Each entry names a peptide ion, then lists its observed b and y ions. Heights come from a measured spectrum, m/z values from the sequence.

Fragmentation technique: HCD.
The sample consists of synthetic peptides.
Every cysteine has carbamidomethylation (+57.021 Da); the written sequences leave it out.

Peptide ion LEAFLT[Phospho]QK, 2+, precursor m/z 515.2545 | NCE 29
147.113 13 y1
243.134 94 b2
275.171 12 y2
314.171 20 b3
456.185 9 y3
461.239 3 b4
569.269 10 y4
716.338 20 y5
787.375 100 y6
916.418 21 y7

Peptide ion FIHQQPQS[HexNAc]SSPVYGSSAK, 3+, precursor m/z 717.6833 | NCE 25
147.113 2 y1
305.182 11 y3
376.198 3 b6 2+
392.214 3 y4
398.219 34 b3
404.714 28 y8 2+
440.227 11 b7 2+
448.230 3 y9 2+
449.235 19 y5
526.277 40 b4
612.299 30 y6
654.336 100 b5
711.367 4 y7
808.420 67 y8
879.447 5 b7
895.452 18 y9
982.484 16 y10

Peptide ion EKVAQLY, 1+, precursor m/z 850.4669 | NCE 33
182.081 35 y1
258.145 54 b2
295.165 37 y2
357.213 100 b3
423.224 15 y3
428.250 39 b4
494.261 13 y4
556.309 40 b5
669.393 50 b6
721.424 8 y6